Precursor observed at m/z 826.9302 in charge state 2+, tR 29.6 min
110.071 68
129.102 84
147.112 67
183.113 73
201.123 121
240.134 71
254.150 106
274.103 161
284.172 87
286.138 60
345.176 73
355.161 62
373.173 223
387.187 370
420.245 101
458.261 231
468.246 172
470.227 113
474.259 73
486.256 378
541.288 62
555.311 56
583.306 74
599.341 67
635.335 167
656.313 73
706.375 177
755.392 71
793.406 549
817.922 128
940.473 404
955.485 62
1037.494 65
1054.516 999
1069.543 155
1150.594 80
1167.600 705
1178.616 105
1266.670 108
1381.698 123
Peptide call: LSADVINFSASQSSVK
Match confidence: 99%
Lower-ranked matches: none
Chemical formula: C71H117N19O26; Error: +2.5 ppm; Share of listed intensity explained: 81%; Protein: Aspartate carbamoyltransferase (pyrB, F0RGI6); Residues: 71-86; Species: Cellulophaga lytica; Neutral mass: 1651.846 Da; Order not shown by the fragments: L1-S2, S11-Q12, S13-V15
Peak assignments:
110.071 68 unknown
129.102 84 y1-H2O+
147.112 67 y1+
183.113 73 b2-H2O+
201.123 121 b2+
240.134 71 unknown
254.150 106 b3-H2O+
274.103 161 internal SAD
284.172 87 unknown
286.138 60 internal ADV
345.176 73 unknown
355.161 62 unknown
373.173 223 internal SADV
387.187 370 b4+
420.245 101 y4+
458.261 231 a5+
468.246 172 b5-H2O+
470.227 113 unknown
474.259 73 unknown
486.256 378 b5+
541.288 62 unknown
555.311 56 unknown
583.306 74 unknown
599.341 67 b6+
635.335 167 y6+
656.313 73 unknown
706.375 177 y7+
755.392 71 unknown
793.406 549 y8+
817.922 128 precursor-H2O++
940.473 404 y9+
955.485 62 unknown
1037.494 65 y10-NH3+
1054.516 999 y10+
1069.543 155 unknown
1150.594 80 unknown
1167.600 705 y11+
1178.616 105 unknown
1266.670 108 y12+
1381.698 123 y13+

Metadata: Organisms in this study: Cellulophaga lytica and Pseudosulfitobacter pseudonitzschiae. Sample details: material: cells from agar colonies; medium: RMAR agar (1.2% agar). The protein sample was treated with trypsin for digestion. Instrument and fragmentation method: Orbitrap Exploris 480, HCD.